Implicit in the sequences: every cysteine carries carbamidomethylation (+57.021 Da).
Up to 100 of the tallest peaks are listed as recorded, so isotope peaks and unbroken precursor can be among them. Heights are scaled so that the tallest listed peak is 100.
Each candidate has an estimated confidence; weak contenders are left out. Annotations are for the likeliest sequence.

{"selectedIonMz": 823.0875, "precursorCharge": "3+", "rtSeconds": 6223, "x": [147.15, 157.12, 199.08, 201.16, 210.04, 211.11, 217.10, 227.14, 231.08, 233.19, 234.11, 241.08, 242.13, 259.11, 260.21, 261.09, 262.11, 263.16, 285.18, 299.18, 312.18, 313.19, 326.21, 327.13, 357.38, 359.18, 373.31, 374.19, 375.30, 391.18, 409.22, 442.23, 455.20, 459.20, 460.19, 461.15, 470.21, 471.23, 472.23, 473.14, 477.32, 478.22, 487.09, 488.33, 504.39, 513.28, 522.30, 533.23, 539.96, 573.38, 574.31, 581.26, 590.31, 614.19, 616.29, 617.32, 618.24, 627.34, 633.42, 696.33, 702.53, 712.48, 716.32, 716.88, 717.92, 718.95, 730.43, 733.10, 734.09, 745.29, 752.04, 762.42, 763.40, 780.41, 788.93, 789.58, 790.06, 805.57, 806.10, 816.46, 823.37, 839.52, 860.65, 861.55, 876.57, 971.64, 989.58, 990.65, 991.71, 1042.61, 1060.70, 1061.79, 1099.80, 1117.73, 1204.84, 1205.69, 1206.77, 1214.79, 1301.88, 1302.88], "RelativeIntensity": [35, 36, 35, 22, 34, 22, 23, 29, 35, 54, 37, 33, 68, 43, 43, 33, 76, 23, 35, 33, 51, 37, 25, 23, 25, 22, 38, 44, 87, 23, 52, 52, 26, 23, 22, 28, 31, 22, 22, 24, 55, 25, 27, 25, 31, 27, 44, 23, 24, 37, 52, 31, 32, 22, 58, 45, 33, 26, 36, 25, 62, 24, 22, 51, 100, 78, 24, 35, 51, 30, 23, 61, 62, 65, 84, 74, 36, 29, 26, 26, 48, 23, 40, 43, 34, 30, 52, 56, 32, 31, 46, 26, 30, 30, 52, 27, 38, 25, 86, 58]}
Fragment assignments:
147.15: y1 +K
373.31: y3 +LL
573.38: y5 +SL
702.53: y6 +E
789.58: y7 +S
860.65: y8 +A
989.58: y9 +E
1060.70: y10 +A
1117.73: y11 +G
1204.84: y12 +S
1301.88: y13 +P
259.11: b2 +EE
633.42: b5 +IFN
780.41: b6 +F
1061.79: y10 M+1
1205.69: y12 M+1
1302.88: y13 M+1
Candidates, best first:
- EEIFNFLLCPSGAEASESLLLK (99%)
PTMs: only the fixed ones | Theoretical neutral mass: 2466.2352 Da | Precursor error: +2.2 ppm | Explained intensity: 21% | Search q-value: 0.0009

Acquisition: Protein cleavage by trypsin. How were the ions fragmented? By HCD. Fragment m/z values are accurate only to about 0.5.